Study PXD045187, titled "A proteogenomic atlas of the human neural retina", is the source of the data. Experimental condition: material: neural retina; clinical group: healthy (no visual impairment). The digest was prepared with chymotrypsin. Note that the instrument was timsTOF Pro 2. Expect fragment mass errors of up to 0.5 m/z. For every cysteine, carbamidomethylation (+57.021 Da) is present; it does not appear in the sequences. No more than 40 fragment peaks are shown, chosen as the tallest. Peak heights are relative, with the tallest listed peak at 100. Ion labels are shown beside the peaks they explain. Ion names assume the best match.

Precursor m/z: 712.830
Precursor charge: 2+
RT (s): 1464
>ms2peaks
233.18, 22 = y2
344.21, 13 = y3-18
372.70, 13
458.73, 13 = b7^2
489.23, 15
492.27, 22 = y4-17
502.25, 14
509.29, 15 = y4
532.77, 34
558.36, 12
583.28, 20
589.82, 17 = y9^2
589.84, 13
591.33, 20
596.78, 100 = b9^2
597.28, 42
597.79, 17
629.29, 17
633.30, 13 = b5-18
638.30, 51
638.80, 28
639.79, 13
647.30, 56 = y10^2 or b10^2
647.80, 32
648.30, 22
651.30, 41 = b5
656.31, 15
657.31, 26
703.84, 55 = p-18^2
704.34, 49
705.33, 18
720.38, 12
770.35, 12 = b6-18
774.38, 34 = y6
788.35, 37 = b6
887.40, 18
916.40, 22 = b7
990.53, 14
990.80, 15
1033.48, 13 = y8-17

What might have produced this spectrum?
1) MDKFEHQFETL (very strong)

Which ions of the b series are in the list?
b5, b6, b7 and b9.

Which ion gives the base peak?
That peak, m/z 596.78, is b9^2: the first 9 residues (MDKFEHQFE), charge 2+.

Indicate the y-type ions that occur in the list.
y2, y4, y6 and y9.